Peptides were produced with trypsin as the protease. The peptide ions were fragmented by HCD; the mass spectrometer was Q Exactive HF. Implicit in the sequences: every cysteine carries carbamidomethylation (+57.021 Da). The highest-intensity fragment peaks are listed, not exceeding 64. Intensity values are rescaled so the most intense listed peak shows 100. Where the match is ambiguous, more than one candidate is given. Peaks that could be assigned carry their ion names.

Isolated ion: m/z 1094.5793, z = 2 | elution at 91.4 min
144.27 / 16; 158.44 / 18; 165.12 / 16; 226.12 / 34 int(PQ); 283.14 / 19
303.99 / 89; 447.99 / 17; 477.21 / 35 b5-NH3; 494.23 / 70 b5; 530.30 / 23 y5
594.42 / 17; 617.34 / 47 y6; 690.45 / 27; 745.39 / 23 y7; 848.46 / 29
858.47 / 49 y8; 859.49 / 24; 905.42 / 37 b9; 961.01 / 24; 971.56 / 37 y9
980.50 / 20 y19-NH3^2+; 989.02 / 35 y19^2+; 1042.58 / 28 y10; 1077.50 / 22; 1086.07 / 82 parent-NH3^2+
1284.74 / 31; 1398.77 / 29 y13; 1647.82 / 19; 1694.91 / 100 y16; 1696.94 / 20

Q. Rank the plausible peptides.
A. PNGPQPQADLQALLQSGAQVR (very high)